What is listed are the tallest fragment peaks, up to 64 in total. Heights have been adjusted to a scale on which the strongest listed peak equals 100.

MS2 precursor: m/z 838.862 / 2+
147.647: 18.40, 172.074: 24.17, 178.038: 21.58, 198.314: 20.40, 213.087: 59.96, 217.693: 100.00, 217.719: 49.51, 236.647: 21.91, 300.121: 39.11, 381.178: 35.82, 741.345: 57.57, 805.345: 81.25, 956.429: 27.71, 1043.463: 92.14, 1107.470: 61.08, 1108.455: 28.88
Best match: GNPDSVSNTPEM[+15.9949]EQR (confidence 0.60)
Measured neutral mass: 1675.709 Da
Annotated peaks: {"805.35": "y6", "1107.47": "y9", "172.07": "b2", "300.12": "internal-PDS"}

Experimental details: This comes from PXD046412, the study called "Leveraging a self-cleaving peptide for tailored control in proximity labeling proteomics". Sample origin: Homo sapiens. The sample: material: cells; extract: streptavidin pull-down of biotinylated proteins. The digestion used trypsin. Spectrometer: Q Exactive HF. Note that fragments of known charge are reported as if singly charged.